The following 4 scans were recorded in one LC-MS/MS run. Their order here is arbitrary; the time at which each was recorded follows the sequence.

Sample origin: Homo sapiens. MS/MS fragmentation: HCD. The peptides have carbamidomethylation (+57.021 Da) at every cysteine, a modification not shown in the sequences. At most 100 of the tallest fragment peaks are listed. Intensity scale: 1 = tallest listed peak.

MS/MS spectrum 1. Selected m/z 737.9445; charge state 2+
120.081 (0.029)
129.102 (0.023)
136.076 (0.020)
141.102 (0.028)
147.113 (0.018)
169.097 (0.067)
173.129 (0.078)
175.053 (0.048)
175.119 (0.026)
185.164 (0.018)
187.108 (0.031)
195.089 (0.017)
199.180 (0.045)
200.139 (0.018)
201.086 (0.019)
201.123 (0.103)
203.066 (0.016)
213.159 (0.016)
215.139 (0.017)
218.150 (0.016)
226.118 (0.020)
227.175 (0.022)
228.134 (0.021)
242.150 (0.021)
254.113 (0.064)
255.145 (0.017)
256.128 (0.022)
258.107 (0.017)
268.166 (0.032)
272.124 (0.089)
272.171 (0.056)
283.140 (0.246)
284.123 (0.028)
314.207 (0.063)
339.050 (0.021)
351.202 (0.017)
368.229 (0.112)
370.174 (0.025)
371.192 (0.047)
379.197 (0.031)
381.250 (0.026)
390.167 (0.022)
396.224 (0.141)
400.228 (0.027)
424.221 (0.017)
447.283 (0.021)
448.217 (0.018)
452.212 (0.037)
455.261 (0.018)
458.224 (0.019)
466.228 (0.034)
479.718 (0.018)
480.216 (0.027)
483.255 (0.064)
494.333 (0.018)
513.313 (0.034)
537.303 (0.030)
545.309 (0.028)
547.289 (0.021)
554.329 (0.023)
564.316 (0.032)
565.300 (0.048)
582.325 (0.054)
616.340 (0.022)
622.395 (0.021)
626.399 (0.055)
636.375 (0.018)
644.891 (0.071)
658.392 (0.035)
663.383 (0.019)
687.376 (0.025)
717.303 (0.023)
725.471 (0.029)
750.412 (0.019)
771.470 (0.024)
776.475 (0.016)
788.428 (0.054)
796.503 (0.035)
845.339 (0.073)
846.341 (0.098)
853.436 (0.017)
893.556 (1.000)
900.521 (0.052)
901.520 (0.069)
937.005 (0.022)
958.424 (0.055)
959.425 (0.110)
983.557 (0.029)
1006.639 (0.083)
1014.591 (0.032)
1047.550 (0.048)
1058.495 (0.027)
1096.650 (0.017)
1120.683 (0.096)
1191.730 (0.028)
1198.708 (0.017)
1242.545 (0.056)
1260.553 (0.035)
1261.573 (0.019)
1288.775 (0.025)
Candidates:
  VSPANLPAVLLQPR, 0.99
Fragment ions: 169.097 -> b2-18, 175.119 -> y1, 187.108 -> b2, 255.145 -> y2-17, 256.128 -> internal SPA, 268.166 -> internal PAV, 272.171 -> y2, 283.140 -> internal PAN, 370.174 -> internal SPAN, 381.250 -> internal LPAV, 396.224 -> internal PANL, 400.228 -> y3, 447.283 -> y8(2+), 452.212 -> b5-17, 494.333 -> internal PAVLL, 513.313 -> y4, 554.329 -> a6, 564.316 -> b6-18, 565.300 -> b6-17, 582.325 -> b6, 622.395 -> internal PAVLLQ, 626.399 -> y5, 636.375 -> y12-17(2+), 644.891 -> y12(2+), 725.471 -> y6, 750.412 -> b8, 796.503 -> y7, 893.556 -> y8, 1006.639 -> y9, 1120.683 -> y10, 1191.730 -> y11, 1288.775 -> y12
RT (min): 59.3

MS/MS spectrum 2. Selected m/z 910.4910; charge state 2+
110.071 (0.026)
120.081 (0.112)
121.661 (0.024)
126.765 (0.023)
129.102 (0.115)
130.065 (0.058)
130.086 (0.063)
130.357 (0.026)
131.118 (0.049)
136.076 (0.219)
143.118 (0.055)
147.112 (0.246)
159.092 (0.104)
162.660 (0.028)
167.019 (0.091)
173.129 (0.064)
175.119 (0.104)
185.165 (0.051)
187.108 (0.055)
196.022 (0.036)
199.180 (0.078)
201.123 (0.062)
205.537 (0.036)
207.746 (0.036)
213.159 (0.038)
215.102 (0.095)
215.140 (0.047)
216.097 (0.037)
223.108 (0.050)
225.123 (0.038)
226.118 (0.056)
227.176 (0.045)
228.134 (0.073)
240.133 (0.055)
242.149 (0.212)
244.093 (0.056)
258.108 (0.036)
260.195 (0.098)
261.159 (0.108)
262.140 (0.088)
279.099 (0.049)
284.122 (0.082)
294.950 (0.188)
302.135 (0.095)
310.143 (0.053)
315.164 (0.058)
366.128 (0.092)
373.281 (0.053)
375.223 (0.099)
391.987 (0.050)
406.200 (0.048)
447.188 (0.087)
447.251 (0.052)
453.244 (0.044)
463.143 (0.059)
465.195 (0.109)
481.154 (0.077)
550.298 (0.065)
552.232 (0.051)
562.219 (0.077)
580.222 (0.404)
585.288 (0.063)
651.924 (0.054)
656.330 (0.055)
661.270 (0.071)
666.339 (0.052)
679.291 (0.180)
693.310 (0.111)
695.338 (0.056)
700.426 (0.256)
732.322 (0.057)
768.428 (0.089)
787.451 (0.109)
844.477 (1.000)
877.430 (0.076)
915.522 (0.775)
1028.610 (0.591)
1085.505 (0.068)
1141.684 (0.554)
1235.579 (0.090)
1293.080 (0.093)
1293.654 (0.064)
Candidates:
  VDSYDVILAGSPTELLK, 0.99
Fragment ions: 129.102 -> y1-18, 130.086 -> y1-17, 136.076 -> imm(Y), 147.112 -> y1, 185.165 -> internal VI-28, 187.108 -> a2, 199.180 -> internal IL-28, 213.159 -> internal VI, 215.102 -> b2, 216.097 -> internal AGS, 227.176 -> internal IL, 242.149 -> internal LAG, 260.195 -> y2, 279.099 -> internal YD, 284.122 -> b3-18, 302.135 -> b3, 366.128 -> internal DSY, 373.281 -> y3, 447.188 -> b4-18, 465.195 -> b4, 481.154 -> internal DSYD, 552.232 -> a5, 562.219 -> b5-18, 580.222 -> b5, 661.270 -> b6-18, 679.291 -> b6, 700.426 -> y6, 787.451 -> y7, 844.477 -> y8, 915.522 -> y9, 1028.610 -> y10, 1141.684 -> y11
RT (min): 55.6

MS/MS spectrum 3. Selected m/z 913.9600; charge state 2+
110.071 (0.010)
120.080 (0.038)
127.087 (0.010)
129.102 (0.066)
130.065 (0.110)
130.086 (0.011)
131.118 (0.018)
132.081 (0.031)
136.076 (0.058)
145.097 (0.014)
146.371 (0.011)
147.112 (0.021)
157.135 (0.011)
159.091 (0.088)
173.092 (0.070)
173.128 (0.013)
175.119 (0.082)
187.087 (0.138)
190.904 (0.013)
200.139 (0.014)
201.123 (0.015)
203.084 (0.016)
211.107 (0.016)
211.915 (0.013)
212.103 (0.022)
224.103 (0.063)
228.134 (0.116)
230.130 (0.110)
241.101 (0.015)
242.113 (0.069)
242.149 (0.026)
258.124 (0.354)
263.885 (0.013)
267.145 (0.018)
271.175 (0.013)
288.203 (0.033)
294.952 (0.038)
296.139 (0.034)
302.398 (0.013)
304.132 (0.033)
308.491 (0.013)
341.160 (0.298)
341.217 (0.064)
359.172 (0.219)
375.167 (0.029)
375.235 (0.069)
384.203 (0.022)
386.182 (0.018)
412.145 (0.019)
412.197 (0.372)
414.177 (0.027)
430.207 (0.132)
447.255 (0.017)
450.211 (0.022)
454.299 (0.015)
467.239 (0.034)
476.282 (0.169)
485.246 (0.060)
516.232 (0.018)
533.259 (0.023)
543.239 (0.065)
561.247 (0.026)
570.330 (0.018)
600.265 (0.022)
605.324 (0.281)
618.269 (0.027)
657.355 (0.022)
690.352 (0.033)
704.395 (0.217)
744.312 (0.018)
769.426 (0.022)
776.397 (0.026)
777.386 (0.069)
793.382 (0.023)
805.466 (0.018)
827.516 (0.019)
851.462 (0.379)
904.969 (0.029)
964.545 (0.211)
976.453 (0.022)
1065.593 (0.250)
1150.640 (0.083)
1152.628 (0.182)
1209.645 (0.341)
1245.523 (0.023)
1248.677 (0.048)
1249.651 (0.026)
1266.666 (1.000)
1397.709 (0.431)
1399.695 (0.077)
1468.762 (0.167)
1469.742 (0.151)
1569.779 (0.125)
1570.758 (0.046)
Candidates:
  AWTAMGGSTLFVETSLR, 0.99
Fragment ions: 120.080 -> imm(F), 145.097 -> internal TA-28, 159.091 -> imm(W), 173.092 -> internal TA, 173.128 -> internal SL-28, 175.119 -> y1, 201.123 -> internal SL, 203.084 -> internal AM, 230.130 -> a2, 258.124 -> b2, 271.175 -> y2-17, 288.203 -> y2, 304.132 -> internal TAM, 341.160 -> b3-18, 359.172 -> b3, 375.235 -> y3, 412.197 -> b4-18, 430.207 -> b4, 476.282 -> y4, 543.239 -> b5-18, 561.247 -> b5, 600.265 -> b6-18, 605.324 -> y5, 618.269 -> b6, 690.352 -> y13-18(2+), 704.395 -> y6, 744.312 -> b8-18, 776.397 -> y15-18(2+), 851.462 -> y7, 964.545 -> y8, 976.453 -> b10, 1065.593 -> y9, 1152.628 -> y10, 1209.645 -> y11, 1249.651 -> y12-17, 1266.666 -> y12, 1397.709 -> y13, 1569.779 -> y15
RT (min): 55.6

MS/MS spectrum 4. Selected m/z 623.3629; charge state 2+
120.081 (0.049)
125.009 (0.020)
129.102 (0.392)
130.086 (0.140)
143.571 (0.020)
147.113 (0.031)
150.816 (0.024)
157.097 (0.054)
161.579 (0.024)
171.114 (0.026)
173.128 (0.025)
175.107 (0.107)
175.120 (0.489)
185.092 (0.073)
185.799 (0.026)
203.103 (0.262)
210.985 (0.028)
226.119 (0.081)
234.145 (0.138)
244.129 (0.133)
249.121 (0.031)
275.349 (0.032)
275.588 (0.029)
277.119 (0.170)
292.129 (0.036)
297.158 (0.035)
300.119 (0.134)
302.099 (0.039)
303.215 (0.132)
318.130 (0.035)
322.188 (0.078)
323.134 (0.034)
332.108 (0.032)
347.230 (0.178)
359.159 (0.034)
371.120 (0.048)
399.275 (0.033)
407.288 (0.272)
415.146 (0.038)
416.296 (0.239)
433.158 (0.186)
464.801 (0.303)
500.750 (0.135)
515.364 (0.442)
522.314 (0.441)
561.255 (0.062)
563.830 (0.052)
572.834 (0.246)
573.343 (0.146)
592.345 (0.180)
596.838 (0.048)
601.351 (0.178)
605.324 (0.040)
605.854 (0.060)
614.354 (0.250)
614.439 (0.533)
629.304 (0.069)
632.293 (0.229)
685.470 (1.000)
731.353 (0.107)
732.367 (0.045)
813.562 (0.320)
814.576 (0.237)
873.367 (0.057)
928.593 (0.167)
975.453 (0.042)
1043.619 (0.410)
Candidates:
  TTDDKAVVLKR, 0.99
Fragment ions: 171.114 -> internal AV, 175.107 -> a2, 175.120 -> y1, 185.092 -> b2-18, 203.103 -> b2, 244.129 -> internal DK, 300.119 -> b3-18, 303.215 -> y2, 318.130 -> b3, 332.108 -> internal TDD, 359.159 -> internal DDK, 399.275 -> y3-17, 407.288 -> y7(2+), 415.146 -> b4-18, 416.296 -> y3, 433.158 -> b4, 464.801 -> y8(2+), 515.364 -> y4, 522.314 -> y9(2+), 561.255 -> b5, 563.830 -> y10-18(2+), 572.834 -> y10(2+), 614.354 -> parent-18(2+), 614.439 -> y5, 632.293 -> b6, 685.470 -> y6, 731.353 -> b7, 813.562 -> y7, 928.593 -> y8, 1043.619 -> y9
RT (min): 29.4